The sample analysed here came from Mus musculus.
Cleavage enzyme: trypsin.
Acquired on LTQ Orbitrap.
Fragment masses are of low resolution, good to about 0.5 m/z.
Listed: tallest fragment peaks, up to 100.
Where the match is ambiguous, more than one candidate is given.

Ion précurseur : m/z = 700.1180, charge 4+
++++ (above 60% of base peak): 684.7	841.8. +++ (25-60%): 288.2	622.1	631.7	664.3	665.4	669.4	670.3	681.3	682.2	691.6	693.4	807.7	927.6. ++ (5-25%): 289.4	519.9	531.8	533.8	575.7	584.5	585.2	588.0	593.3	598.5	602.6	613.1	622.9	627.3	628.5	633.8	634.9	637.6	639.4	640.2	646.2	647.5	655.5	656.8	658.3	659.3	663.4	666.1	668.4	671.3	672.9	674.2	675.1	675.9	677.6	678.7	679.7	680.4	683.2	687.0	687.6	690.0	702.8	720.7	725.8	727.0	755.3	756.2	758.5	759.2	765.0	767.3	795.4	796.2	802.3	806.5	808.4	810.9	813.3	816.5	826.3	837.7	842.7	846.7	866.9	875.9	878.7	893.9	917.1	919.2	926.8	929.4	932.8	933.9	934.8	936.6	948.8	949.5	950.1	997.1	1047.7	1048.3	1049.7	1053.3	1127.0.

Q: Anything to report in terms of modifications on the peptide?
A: Yes. Present: oxidation on M1.

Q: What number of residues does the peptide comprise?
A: Its length is 23 residues.

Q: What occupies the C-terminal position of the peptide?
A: Arginine (R).

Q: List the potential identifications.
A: M(ox)QHLIAREAEAAIYHLQLFEELR [99%]

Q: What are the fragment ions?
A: 288.2 y2 +LR, 693.4 y5 +FEE, 806.5 y6 +L, 1047.7 y8 +LQ, 841.8 y21+++, 639.4 b5, 598.5 b10++, 669.4 b12++ +AA, 725.8 b13++ +I, 807.7 b14++ +Y, 932.8 b16++ +HL, 1053.3 b18++ +QL, 1127.0 b19++ +F

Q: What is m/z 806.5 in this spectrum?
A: What appears at m/z 806.5 is y6, namely the last 6 residues (LFEELR), charge 1+.

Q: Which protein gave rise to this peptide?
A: Pyruvate kinase PKM (Pkm, P52480), residues 377 to 399.